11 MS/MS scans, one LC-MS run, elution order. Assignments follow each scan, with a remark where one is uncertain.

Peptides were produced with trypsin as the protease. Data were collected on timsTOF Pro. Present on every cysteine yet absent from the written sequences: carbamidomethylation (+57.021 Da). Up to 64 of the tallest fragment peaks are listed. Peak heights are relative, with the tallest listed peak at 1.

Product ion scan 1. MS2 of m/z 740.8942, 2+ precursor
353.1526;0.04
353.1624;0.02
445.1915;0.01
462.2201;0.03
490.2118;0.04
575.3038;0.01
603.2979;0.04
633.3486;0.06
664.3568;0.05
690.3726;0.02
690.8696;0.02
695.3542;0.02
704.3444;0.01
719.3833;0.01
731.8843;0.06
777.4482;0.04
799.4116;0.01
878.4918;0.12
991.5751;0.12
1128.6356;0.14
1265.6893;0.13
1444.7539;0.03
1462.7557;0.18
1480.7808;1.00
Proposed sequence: TNHHLTISTTSIR
P(correct): 0.99
Lower-ranked matches: none in contention
Elemental formula: C62H105N21O21
Theoretical neutral mass: 1479.7794 Da
Cleavages seen: 7 of 12
Interpreted peaks:
* 1480.7808 = prec+
* 1128.6356 = y(10)+
* 1265.6893 = y(11)+
* 991.5751 = y(9)+
* 878.4918 = y(8)+
* 633.3486 = y(11)++
* 731.8843 = prec-H2O++
* 664.3568 = y(6)+
* 603.2979 = b(5)+
* 490.2118 = b(4)+
* 353.1526 = b(3)+
* 777.4482 = y(7)+
* 462.2201 = a(4)+
* 690.8696 = y(12)++ iso1
* 690.3726 = y(12)++
* 575.3038 = a(5)+
* 799.4116 = b(7)-H2O+
* 704.3444 = b(6)+

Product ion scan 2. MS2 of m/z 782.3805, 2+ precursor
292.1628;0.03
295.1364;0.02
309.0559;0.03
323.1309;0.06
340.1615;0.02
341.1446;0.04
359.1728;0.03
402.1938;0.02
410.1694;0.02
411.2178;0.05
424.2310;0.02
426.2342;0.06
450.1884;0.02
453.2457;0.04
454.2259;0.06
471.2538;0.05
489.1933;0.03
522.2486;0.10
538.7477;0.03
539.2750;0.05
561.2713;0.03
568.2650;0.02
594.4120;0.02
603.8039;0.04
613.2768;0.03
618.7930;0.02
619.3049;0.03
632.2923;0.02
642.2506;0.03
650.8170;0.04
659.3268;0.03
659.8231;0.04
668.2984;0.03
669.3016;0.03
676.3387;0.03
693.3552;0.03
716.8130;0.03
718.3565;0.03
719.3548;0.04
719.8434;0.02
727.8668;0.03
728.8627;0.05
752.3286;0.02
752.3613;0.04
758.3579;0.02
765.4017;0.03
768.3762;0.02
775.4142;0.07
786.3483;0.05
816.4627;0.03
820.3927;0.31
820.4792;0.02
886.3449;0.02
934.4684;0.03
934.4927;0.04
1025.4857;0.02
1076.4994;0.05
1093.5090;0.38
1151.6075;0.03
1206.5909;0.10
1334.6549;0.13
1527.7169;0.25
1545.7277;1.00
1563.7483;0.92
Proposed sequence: QTQICIGSHQTYK
P(correct): 0.99
Lower-ranked matches: none in contention
Elemental formula: C66H106N20O22S
Theoretical neutral mass: 1562.7511 Da
Cleavages seen: 8 of 12
Interpreted peaks:
* 1563.7483 = prec+
* 1093.5090 = y(9)+
* 820.3927 = y(7)+
* 1334.6549 = y(11)+
* 522.2486 = y(4)-NH3+
* 1206.5909 = y(10)+
* 454.2259 = b(4)-NH3+
* 539.2750 = y(4)+
* 411.2178 = y(3)+
* 471.2538 = b(4)+
* 1076.4994 = y(9)-NH3+
* 603.8039 = y(10)++
* 341.1446 = b(3)-NH3+
* 453.2457 = b(4)-H2O+
* 676.3387 = y(5)+
* 659.3268 = y(5)-NH3+
* 718.3565 = y(12)++
* 538.7477 = y(9)-NH3++
* 292.1628 = y(2)-H2O+
* 613.2768 = b(5)-H2O+
* 1025.4857 = b(9)+
* 568.2650 = b(10)-H2O++
* 340.1615 = b(3)-H2O+
* 618.7930 = b(11)-H2O++
* 402.1938 = y(7)-NH3++

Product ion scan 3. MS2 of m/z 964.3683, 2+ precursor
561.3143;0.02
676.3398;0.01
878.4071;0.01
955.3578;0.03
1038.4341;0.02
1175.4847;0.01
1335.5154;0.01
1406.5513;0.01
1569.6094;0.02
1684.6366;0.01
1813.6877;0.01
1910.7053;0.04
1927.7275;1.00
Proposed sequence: NEDYACHCSDDCLLR
P(correct): 0.90
Lower-ranked matches: none in contention
Elemental formula: C75H114N24O30S3
Theoretical neutral mass: 1926.7295 Da
Cleavages seen: 9 of 14
Interpreted peaks:
* 1927.7275 = prec+
* 955.3578 = prec-H2O++
* 1569.6094 = y(12)+
* 561.3143 = y(4)+
* 1038.4341 = y(8)+
* 1684.6366 = y(13)+
* 1175.4847 = y(9)+
* 1335.5154 = y(10)+
* 676.3398 = y(5)+
* 1813.6877 = y(14)+
* 1406.5513 = y(11)+

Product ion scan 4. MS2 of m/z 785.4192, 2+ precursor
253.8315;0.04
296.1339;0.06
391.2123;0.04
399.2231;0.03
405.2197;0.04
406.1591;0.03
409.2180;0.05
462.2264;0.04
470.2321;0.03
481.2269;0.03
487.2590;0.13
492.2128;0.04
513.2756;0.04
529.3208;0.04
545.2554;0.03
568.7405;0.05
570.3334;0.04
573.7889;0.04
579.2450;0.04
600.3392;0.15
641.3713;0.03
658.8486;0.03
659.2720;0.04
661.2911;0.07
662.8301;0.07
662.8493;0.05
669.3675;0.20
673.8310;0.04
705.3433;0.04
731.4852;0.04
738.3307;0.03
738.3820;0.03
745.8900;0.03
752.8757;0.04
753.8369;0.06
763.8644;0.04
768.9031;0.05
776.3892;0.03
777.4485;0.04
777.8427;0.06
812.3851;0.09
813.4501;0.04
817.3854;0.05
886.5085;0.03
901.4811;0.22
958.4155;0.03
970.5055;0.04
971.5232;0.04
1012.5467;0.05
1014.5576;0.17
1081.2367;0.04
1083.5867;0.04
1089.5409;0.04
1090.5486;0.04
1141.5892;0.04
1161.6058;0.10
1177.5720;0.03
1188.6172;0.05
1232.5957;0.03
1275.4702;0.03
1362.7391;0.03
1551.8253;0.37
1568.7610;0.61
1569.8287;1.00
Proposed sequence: AHSLFLSVDIPASGR
P(correct): 0.90
Lower-ranked matches: none in contention
Elemental formula: C70H112N20O21
Theoretical neutral mass: 1568.8311 Da
Cleavages seen: 6 of 14
Interpreted peaks:
* 1569.8287 = prec+
* 901.4811 = y(9)+
* 669.3675 = b(6)+
* 1014.5576 = y(10)+
* 600.3392 = y(6)+
* 487.2590 = y(5)+
* 1161.6058 = y(11)+
* 296.1339 = b(3)+
* 409.2180 = b(4)+
* 970.5055 = b(9)+
* 1083.5867 = b(10)+
* 391.2123 = b(4)-H2O+
* 738.3820 = b(7)-H2O+
* 470.2321 = y(5)-NH3+
* 641.3713 = a(6)+

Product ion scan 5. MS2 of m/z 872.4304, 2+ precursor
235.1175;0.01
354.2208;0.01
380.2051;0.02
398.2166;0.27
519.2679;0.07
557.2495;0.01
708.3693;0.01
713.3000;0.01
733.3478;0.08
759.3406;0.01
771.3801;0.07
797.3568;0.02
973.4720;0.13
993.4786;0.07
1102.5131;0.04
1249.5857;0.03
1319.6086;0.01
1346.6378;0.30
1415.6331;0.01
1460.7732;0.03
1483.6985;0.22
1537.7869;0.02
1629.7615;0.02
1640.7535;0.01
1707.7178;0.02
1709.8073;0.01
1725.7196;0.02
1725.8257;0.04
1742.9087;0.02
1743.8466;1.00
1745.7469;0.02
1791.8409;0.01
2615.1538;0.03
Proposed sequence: LFHPFEPEIDACIR
P(correct): 0.90
Lower-ranked matches: none in contention
Elemental formula: C80H118N20O22S
Theoretical neutral mass: 1742.8450 Da
Cleavages seen: 6 of 13
Interpreted peaks:
* 1743.8466 = prec+
* 1346.6378 = y(11)+
* 398.2166 = b(3)+
* 1483.6985 = y(12)+
* 973.4720 = y(8)+
* 733.3478 = y(12)-H2O++
* 771.3801 = b(6)+
* 519.2679 = y(4)+
* 1102.5131 = y(9)+
* 1249.5857 = y(10)+
* 380.2051 = b(3)-H2O+
* 235.1175 = HP internal

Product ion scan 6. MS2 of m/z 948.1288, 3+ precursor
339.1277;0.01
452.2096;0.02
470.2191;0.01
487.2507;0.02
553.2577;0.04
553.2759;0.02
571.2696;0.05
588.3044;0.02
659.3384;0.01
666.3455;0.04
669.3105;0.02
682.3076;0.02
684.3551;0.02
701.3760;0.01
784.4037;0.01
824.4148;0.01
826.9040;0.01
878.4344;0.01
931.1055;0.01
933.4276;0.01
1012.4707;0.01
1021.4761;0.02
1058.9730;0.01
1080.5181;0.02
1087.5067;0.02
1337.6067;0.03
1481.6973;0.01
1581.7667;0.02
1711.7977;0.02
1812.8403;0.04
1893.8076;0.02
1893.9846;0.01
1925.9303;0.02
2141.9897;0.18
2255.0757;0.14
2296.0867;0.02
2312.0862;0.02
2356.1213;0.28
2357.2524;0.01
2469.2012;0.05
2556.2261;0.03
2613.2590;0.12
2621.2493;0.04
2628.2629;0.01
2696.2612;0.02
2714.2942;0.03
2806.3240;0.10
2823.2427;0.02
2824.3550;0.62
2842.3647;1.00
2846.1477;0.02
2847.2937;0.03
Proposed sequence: QTGSLTITDITTEHTGVYELEYNTR
P(correct): 0.99
Lower-ranked matches: none in contention
Elemental formula: C122H192N32O46
Theoretical neutral mass: 2841.3668 Da
Cleavages seen: 14 of 24
Interpreted peaks:
* 2842.3647 = prec+
* 2356.1213 = y(20)+
* 2141.9897 = y(18)+
* 2255.0757 = y(19)+
* 2613.2590 = y(23)+
* 571.2696 = b(6)-NH3+
* 2469.2012 = y(21)+
* 1812.8403 = y(15)+
* 2556.2261 = y(22)+
* 2714.2942 = y(24)+
* 1925.9303 = y(16)+
* 588.3044 = b(6)+
* 1581.7667 = b(15)-H2O+
* 684.3551 = b(7)-NH3+
* 553.2759 = y(4)+
* 1087.5067 = y(8)+
* 2696.2612 = y(24)-H2O+
* 1711.7977 = y(14)+
* 487.2507 = b(5)+
* 682.3076 = y(5)+
* 470.2191 = b(5)-NH3+
* 701.3760 = b(7)+
* 1012.4707 = y(17)-NH3++
* 1481.6973 = y(12)+
* 878.4344 = b(17)++

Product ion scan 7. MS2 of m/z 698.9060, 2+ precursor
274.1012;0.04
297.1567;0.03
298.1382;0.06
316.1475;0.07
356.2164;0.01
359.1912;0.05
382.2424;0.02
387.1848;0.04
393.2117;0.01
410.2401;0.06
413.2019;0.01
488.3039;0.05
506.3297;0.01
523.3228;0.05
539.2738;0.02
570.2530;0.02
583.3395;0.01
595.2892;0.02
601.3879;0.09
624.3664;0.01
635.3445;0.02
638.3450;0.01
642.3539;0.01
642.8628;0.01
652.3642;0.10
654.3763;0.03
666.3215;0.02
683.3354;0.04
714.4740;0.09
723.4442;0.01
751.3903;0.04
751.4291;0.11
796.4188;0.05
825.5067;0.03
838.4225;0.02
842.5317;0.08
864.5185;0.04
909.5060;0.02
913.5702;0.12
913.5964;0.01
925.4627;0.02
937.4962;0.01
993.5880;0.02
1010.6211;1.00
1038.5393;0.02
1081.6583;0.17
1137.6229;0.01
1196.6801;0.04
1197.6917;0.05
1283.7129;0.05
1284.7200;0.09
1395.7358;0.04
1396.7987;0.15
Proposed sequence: ISDAPAQIIEVLK
P(correct): 0.99
Lower-ranked matches: none in contention
Elemental formula: C63H109N15O20
Theoretical neutral mass: 1395.7973 Da
Cleavages seen: 11 of 12
Interpreted peaks:
* 1010.6211 = y(9)+
* 1081.6583 = y(10)+
* 1396.7987 = prec+
* 913.5702 = y(8)+
* 652.3642 = PAQIIE internal
* 601.3879 = y(5)+
* 714.4740 = y(6)+
* 842.5317 = y(7)+
* 316.1475 = b(3)+
* 410.2401 = PAQI internal
* 298.1382 = b(3)-H2O+
* 488.3039 = y(4)+
* 796.4188 = b(8)+
* 1283.7129 = y(12)+
* 523.3228 = PAQII internal
* 359.1912 = a(4)+
* 1197.6917 = y(11)+ iso1
* 1196.6801 = y(11)+
* 387.1848 = b(4)+
* 274.1012 = SDA internal
* 683.3354 = b(7)+
* 297.1567 = PAQ internal
* 825.5067 = y(7)-NH3+
* 1038.5393 = b(10)+
* 909.5060 = b(9)+
* 993.5880 = y(9)-NH3+
* 666.3215 = b(7)-NH3+
* 356.2164 = IIE internal
* 1137.6229 = b(11)+
* 642.3539 = y(12)++

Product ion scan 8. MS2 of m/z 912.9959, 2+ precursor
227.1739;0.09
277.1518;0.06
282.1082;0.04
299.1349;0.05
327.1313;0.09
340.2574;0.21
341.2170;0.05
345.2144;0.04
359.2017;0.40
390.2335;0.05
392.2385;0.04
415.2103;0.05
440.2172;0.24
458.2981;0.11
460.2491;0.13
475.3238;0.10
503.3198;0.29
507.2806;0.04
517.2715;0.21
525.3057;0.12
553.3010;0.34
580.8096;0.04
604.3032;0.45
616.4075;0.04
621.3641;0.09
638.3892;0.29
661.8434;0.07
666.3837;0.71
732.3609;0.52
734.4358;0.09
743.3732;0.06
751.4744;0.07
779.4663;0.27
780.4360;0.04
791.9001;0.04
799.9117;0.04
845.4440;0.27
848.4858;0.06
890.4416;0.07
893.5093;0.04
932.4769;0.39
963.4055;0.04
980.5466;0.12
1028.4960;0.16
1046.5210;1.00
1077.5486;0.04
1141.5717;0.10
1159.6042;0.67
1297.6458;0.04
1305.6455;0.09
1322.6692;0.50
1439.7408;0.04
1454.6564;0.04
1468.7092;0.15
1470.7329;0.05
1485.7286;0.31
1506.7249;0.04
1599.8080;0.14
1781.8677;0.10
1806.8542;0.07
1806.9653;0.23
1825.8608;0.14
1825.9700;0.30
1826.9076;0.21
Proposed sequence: LLIYYINSLQSGTPSR
P(correct): 0.99
Lower-ranked matches: none in contention
Elemental formula: C83H133N21O25
Theoretical neutral mass: 1823.9781 Da
Cleavages seen: 12 of 15
Protein: Ig-like domain-containing protein (A0A8C2IG26)
Protein positions: 69-84
Interpreted peaks:
* 1046.5210 = y(10)+
* 666.3837 = b(5)+
* 1159.6042 = y(11)+
* 732.3609 = y(7)+
* 1322.6692 = y(12)+
* 604.3032 = y(6)+
* 359.2017 = y(3)+
* 932.4769 = y(9)+
* 553.3010 = LIYY internal
* 1485.7286 = y(13)+
* 503.3198 = b(4)+
* 638.3892 = a(5)+
* 845.4440 = y(8)+
* 779.4663 = b(6)+
* 440.2172 = IYY internal
* 340.2574 = b(3)+
* 517.2715 = y(5)+
* 1028.4960 = y(10)-H2O+
* 1468.7092 = y(13)-NH3+
* 460.2491 = y(4)+
* 980.5466 = b(8)+
* 475.3238 = a(4)+
* 1305.6455 = y(12)-NH3+
* 227.1739 = b(2)+
* 327.1313 = YY internal
* 751.4744 = a(6)+
* 661.8434 = y(12)++
* 277.1518 = IY internal
* 743.3732 = y(13)++
* 893.5093 = b(7)+
* 799.9117 = y(14)++

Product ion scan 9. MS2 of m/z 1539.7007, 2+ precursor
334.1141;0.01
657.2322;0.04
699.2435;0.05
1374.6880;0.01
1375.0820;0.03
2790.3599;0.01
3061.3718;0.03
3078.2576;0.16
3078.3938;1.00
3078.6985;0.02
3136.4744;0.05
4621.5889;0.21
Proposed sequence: ATYEAQFGQGSGQIWMANVACSGSESTLK
P(correct): 0.60
Lower-ranked matches: none in contention
Interpreted peaks:
* 3078.3938 = prec+

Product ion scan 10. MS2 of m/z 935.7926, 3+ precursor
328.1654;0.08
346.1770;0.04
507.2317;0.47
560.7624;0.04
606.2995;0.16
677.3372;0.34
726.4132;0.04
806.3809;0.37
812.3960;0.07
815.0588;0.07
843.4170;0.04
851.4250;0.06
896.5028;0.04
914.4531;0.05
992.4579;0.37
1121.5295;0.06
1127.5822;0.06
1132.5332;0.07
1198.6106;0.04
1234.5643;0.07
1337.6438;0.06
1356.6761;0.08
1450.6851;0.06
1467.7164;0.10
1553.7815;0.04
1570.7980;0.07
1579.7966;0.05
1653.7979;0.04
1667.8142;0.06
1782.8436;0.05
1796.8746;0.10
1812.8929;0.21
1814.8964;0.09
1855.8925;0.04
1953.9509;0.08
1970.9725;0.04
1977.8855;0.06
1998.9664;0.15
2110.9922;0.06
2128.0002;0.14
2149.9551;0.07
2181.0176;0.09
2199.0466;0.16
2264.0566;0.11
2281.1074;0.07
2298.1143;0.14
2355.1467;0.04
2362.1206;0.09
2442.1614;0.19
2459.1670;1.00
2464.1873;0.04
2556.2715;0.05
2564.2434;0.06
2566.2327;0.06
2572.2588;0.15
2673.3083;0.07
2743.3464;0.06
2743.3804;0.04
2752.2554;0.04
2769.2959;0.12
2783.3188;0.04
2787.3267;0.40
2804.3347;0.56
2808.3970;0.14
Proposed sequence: MTLPVIATHYLDNTNQWEAVGM[Oxidation]QR selected as M+1
P(correct): 0.90
Lower-ranked matches: none in contention
Elemental formula: C122H190N34O38S2
Theoretical neutral mass: 2803.3422 Da
Cleavages seen: 16 of 23
Interpreted peaks:
* 2459.1670 = y(21)+
* 2804.3347 = prec+
* 507.2317 = y(4)+
* 806.3809 = y(7)+
* 992.4579 = y(8)+
* 677.3372 = y(6)+
* 1812.8929 = b(16)+
* 2442.1614 = y(21)-NH3+
* 2199.0466 = b(19)+
* 606.2995 = y(5)+
* 2572.2588 = y(22)+
* 1998.9664 = b(17)+
* 2298.1143 = b(20)+
* 2128.0002 = b(18)+
* 2362.1206 = y(20)+
* 2181.0176 = b(19)-H2O+
* 328.1654 = b(3)-H2O+
* 2673.3083 = y(23)+
* 1234.5643 = y(10)+
* 2149.9551 = y(18)+
* 1570.7980 = b(14)+
* 2281.1074 = b(20)-NH3+
* 2110.9922 = b(18)-NH3+
* 1667.8142 = b(15)-NH3+
* 2566.2327 = b(23)-CH4SO+
* 1127.5822 = b(10)+
* 1977.8855 = y(16)+
* 1970.9725 = a(17)+
* 560.7624 = y(9)++
* 346.1770 = b(3)+
* 1553.7815 = b(14)-NH3+
* 2355.1467 = b(21)+
* 726.4132 = b(7)+

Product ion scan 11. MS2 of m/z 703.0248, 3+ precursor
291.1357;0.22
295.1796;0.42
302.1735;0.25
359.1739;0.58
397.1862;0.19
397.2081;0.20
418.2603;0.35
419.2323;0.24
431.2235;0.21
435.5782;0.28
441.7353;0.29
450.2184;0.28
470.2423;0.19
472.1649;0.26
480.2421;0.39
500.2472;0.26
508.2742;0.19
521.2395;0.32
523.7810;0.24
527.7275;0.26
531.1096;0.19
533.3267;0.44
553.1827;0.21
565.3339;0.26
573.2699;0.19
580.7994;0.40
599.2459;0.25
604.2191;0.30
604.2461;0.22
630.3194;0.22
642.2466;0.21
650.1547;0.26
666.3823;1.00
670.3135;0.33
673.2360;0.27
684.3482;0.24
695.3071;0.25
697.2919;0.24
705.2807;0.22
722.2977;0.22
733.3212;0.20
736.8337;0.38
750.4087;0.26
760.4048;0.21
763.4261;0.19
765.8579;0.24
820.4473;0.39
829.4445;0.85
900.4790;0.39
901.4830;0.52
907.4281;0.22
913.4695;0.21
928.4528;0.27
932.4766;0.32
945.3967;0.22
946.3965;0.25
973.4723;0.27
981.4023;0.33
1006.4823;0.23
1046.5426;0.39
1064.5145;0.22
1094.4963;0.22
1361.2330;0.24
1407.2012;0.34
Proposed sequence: DVENTYSTALLAYTFSLAK
P(correct): 0.90
Lower-ranked matches: none in contention
Elemental formula: C96H147N21O32
Theoretical neutral mass: 2106.0521 Da
Cleavages seen: 8 of 18
Protein: Alpha-2-macroglobulin-2 (A2M-2, Q9PVU4)
Protein positions: 1096-1114
Interpreted peaks:
* 666.3823 = y(6)+
* 829.4445 = y(7)+
* 900.4790 = y(8)+
* 418.2603 = y(4)+
* 981.4023 = b(9)+
* 441.7353 = y(8)-H2O++
* 565.3339 = y(5)+
* 722.2977 = b(6)+
* 1094.4963 = b(10)+